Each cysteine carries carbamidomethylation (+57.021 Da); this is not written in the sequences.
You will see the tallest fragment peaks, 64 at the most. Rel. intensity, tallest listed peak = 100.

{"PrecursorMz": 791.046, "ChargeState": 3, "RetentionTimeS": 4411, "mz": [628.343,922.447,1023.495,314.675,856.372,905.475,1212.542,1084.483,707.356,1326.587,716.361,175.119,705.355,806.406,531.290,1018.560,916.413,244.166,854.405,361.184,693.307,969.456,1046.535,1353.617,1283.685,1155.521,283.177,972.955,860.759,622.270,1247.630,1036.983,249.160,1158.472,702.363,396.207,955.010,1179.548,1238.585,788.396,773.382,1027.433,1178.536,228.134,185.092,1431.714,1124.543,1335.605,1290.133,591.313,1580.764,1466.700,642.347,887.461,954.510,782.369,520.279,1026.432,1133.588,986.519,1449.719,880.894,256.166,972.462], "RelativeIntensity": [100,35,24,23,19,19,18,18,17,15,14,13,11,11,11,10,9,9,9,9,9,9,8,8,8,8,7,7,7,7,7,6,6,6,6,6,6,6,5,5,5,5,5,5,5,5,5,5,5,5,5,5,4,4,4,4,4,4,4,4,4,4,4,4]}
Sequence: HLPSELNEEEFGGNLADLGSSR
Confidence: 60%
Neutral mass: 2370.116 Da
Annotation: y1 (175.119) | b7^2+ (396.207) | y7 (705.355) | y11 (1046.535) | b10 (1178.536) | b10 isotope (1179.548)

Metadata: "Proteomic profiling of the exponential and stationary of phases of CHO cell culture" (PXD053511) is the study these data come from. The sample comes from Cricetulus griseus. Recorded for this sample: strain: CHO-K1GS (non-antibody producing); material: cell pellet; medium: CD FortiCHO with 4 mM L-glutamine; treatment: cycloheximide before harvest; dose: 100 µg/ml for 5 min; time: 96 h (exponential phase). The digestion used trypsin. How were the spectra acquired? On Orbitrap Eclipse, using HCD.